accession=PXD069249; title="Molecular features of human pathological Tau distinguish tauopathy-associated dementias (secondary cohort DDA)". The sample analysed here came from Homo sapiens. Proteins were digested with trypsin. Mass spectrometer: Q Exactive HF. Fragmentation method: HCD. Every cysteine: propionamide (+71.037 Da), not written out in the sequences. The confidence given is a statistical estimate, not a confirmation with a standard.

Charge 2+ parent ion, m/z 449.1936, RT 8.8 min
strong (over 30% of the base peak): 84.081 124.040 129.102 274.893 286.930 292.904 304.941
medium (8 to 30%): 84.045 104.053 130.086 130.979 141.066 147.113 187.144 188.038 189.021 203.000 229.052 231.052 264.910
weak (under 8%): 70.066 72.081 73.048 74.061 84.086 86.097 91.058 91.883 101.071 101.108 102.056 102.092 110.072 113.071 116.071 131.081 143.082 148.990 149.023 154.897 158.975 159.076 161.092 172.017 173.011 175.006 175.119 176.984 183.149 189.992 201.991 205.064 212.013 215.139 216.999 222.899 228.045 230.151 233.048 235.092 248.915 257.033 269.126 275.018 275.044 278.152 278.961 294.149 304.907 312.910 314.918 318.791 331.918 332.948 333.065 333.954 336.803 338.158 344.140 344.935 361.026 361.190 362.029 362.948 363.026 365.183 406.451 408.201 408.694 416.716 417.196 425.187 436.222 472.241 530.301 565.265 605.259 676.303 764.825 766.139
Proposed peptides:
1. GM(ox)QEASMK - 90%
Molecular formula: C34H60N10O14S2
Theoretical neutral mass: 896.3732 Da
Share of listed intensity explained: 28%
Cleavages seen: 6 of 7
Protein match: Amphiphysin (AMPH, P49418)
Residues: 69-76
Observed mass: 896.373 Da
Order not shown by the fragments: G1-M2
Peak annotations:
84.081  immonium K-NH3
129.102  y1-H2O
147.113  y1
141.066  b2-CH4SO
130.086  y1-NH3
84.045  immonium E-H2O
104.053  immonium M
205.064  b2
436.222  y4
101.071  immonium Q
365.183  y3
417.196  precursor-CH4SO^2
101.108  immonium K
676.303  y6-NH3
565.265  y5
278.152  y2
102.056  immonium E
269.126  b3-CH4SO
338.158  y6-H2O^2